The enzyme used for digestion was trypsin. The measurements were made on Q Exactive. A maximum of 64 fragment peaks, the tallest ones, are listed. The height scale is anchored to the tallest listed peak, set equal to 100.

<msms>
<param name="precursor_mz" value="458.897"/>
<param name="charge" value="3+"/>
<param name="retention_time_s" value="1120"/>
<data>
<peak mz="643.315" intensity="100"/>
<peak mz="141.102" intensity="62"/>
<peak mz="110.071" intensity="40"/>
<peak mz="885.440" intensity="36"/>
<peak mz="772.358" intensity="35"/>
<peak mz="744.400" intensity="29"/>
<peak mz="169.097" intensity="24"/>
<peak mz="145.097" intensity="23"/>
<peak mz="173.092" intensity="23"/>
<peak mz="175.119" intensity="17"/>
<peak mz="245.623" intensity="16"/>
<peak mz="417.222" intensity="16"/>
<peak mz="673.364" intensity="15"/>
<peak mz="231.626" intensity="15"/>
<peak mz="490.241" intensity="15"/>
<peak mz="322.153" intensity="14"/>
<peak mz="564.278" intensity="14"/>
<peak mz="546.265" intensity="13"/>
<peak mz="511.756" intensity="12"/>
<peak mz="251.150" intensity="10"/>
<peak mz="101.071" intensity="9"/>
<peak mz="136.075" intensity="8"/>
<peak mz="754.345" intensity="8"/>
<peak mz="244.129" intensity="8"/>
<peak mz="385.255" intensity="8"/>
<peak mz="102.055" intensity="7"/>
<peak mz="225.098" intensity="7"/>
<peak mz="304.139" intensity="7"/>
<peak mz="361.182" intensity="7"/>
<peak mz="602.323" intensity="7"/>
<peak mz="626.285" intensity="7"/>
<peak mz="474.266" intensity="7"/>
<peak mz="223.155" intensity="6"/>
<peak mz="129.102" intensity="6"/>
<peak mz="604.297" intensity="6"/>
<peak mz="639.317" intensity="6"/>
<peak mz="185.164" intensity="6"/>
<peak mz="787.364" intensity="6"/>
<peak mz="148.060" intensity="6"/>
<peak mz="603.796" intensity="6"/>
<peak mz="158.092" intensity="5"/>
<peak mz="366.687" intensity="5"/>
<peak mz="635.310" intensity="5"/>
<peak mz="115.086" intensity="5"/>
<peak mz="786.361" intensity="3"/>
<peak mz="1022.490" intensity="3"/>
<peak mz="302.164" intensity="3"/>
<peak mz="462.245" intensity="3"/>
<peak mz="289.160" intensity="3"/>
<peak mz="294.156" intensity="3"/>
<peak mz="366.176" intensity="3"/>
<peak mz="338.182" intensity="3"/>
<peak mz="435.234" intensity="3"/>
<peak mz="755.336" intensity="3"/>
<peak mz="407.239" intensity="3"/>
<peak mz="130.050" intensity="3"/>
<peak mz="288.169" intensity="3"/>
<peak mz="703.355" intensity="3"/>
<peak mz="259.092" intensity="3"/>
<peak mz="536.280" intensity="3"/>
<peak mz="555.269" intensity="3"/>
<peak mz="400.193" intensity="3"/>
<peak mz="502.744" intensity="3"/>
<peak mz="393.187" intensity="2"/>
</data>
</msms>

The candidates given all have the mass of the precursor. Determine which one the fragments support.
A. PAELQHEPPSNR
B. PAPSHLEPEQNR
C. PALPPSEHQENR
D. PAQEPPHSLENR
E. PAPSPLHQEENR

Select B (PAPSHLEPEQNR).

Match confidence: firm, 99%
Peak identities: 175.119 (y1+) | 289.160 (y2+) | 417.222 (y3+) | 546.265 (y4+) | 643.315 (y5+) | 772.358 (y6+) | 885.440 (y7+) | 1022.490 (y8+) | 511.756 (y8++) | 555.269 (y9++) | 603.796 (y10++) | 639.317 (y11++) | 169.097 (b2+) | 490.241 (b5+) | 245.623 (b5++) | 302.164 (b6++) | 366.687 (b7++) | 158.092 (y1-NH3+) | 400.193 (y3-NH3+) | 626.285 (y5-NH3+) | 754.345 (y6-H2O+) | 755.336 (y6-NH3+) | 502.744 (y8-H2O++) | 141.102 (a2+) | 462.245 (a5+) | 223.155 (internal-HL-CO) | 225.098 (internal-SH) | 251.150 (internal-HL) | 304.139 (internal-PSH-H2O) | 322.153 (internal-PSH) | 338.182 (internal-SHL) | 393.187 (internal-APSH) | 435.234 (internal-PSHL) | 564.278 (internal-PSHLE) | 101.071 (imm Q) | 102.055 (imm E) | 110.071 (imm H) | 604.297 (y10++ isotope)